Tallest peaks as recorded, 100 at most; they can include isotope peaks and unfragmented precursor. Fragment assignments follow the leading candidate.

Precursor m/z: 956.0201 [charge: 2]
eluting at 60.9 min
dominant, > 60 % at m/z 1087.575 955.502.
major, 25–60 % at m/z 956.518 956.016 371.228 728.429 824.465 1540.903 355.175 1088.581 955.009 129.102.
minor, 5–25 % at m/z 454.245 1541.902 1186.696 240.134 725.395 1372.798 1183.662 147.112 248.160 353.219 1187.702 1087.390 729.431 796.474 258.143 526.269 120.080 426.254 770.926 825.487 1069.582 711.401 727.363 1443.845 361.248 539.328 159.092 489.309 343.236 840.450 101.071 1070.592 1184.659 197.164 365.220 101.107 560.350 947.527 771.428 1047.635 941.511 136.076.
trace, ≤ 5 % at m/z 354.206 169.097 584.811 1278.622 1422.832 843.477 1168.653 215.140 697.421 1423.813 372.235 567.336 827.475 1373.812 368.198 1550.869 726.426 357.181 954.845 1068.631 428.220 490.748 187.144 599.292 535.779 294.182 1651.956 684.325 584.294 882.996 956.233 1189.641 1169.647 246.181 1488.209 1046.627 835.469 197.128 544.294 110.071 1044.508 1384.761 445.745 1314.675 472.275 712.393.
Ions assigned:
| m/z | ion |
|---|---|
| 147.11 | y1 +K |
| 248.16 | y2 +T |
| 361.25 | y3 +I |
| 489.31 | y4 +Q |
| 560.35 | y5 +A |
| 728.43 | y7 +PA |
| 1087.58 | y10 +PFD |
| 544.29 | y10 2+ |
| 770.93 | y14 2+ |
| 258.14 | b2 +KE |
| 371.23 | b3 +I |
| 539.33 | b5 +PA |
| 725.40 | b6 +W |
| 824.47 | b7 +V |
| 129.10 | y1-H2O |
| 472.28 | y4-NH3 |
| 711.40 | y7-NH3 |
| 1069.58 | y10-H2O |
| 535.78 | y10-NH3 2+ |
| 1168.65 | y11-H2O |
| 584.81 | y11-H2O 2+ |
| 240.13 | b2-H2O |
| 353.22 | b3-H2O |
| 354.21 | b3-NH3 |
| 101.11 | a1 |
| 343.24 | a3 |
| 796.47 | a7 |
| 947.53 | p-NH3 2+ |
| 956.02 | p 2+ |
| 169.10 | internal-PA |
| 187.14 | internal-IT-CO |
| 197.13 | internal-VP |
| 215.14 | internal-IT |
| 355.18 | internal-PAW |
| 454.25 | internal-PAWV |
| 101.07 | Imm-Q |
| 120.08 | Imm-F |
| 159.09 | Imm-W |
| 729.43 | y7 M+1 |
| 771.43 | y14 2+ M+1 |
| 956.52 | p 2+ M+1 |
| 1070.59 | y10-H2O M+1 |
| 1088.58 | y10 M+1 |
| 1169.65 | y11-H2O M+1 |
Interpretation: KEIPAWVPFDPAAQITK
Estimated confidence: confident
Theoretical neutral mass: 1910.0302 Da; Precursor error: -2.4 ppm; Share of listed intensity explained: 61%; Protein match: Zinc-alpha-2-glycoprotein (AZGP1, P25311); Residues: 149-165; Species: Homo sapiens; Order not shown by the fragments: K1-E2, P4-A5, P8-D10, P11-A12

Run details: The sample was taken from Homo sapiens. MS/MS fragmentation: HCD.